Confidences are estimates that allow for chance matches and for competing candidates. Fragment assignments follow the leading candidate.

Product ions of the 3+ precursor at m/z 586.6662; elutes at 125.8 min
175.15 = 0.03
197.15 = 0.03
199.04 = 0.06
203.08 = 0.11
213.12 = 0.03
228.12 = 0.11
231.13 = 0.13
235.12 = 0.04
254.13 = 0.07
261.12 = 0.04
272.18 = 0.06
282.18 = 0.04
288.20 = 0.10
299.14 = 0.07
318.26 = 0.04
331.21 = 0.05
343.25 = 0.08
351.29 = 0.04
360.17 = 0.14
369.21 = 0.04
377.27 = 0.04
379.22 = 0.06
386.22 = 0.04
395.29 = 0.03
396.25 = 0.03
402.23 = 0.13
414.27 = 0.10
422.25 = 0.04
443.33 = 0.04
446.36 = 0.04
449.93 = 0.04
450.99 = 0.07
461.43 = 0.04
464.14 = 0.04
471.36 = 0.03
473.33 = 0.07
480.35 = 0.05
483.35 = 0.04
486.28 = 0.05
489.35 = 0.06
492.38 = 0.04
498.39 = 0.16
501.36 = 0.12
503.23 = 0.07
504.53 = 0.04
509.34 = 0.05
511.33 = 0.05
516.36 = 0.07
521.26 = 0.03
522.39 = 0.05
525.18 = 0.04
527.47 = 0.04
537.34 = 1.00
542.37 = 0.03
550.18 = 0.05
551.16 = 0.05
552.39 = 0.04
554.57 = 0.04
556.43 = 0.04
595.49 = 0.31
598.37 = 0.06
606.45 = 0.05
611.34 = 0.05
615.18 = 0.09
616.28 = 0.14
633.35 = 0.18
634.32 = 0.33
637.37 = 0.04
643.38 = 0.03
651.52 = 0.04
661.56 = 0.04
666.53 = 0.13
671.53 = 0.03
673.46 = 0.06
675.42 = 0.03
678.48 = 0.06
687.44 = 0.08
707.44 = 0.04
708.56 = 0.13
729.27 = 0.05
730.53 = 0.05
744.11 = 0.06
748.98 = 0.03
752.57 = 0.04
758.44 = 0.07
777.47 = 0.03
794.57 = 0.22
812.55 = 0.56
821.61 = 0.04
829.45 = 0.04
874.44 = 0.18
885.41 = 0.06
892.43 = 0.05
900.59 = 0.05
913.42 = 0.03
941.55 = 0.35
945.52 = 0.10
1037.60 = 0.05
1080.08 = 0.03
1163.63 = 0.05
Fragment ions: 175.15 y1, 288.20 y2, 498.39 y4, 595.49 y5, 666.53 y6, 900.59 y8, 1037.60 y9, 616.28 y11++, 708.56 y13++, 794.57 y15++, 272.18 b3, 343.25 b4, 414.27 b5, 945.52 b10, 1163.63 b12, 480.35 y4-H2O, 396.25 b5-H2O, 509.34 b6-H2O
Rank 1: GITAAIGHHSFAPPLLR (0.99)
Modified residues: none
Elemental formula: C81H128N24O20
Theoretical neutral mass: 1756.9737 Da
Precursor mass error: +1.8 ppm
Backbone bonds with an ion: 13 of 16
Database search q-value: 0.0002
Observed mass: 1756.977 Da

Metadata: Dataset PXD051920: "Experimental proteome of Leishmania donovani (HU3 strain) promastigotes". The sample derives from Leishmania donovani. Recorded for this sample: strain: HU3; material: promastigote cells; time: mid-logarithmic growth phase; medium: RPMI with 10% fetal bovine serum and hemin. Protease used: trypsin. The data come from LTQ Orbitrap Velos. MS2 resolution: low (0.5 m/z tolerance).